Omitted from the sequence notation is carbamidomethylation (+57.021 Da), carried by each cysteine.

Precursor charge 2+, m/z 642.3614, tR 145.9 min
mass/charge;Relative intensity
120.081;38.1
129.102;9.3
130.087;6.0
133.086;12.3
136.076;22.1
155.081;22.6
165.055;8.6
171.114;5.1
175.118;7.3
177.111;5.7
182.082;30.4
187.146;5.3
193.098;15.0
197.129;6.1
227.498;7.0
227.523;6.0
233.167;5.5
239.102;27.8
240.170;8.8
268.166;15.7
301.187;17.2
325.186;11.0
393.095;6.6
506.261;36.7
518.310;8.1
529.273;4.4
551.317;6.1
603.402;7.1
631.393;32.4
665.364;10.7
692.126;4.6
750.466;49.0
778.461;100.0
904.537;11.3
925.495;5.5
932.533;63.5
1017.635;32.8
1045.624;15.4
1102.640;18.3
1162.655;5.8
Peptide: RLFTLFPGLGY, 99%
Modifications: none | Precursor mass error: +0.7 ppm | Explained intensity: 72% | Bonds covered: 6 of 10 | Source protein: Mitochondrial GTP/GDP carrier protein 1 (GGC1, P38988) | Protein's organism: Saccharomyces cerevisiae | Measured neutral mass: 1282.708 Da | Peptide ends: one end was not made by the enzyme | Order not fixed by the main ion series: R1-T4, P7-G8
Peak assignments: imm. F at 120.081, imm. Y at 136.076, int(PG) at 155.081, int(GL) at 171.114, y1 at 182.082, y2 at 239.102, int(PGL) at 268.166, int(PGLG) at 325.186, y5 at 506.261, b4 at 518.310, a5 at 603.402, b5 at 631.393, a6 at 750.466, b6 at 778.461, a8 at 904.537, b8 at 932.533, b9 at 1045.624, b10 at 1102.640

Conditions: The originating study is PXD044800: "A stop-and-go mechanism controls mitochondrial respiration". Biological source: Saccharomyces cerevisiae. The sample: material: mitochondria. The proteins underwent trypsin digestion. The mass spectrometer was Orbitrap Exploris 480.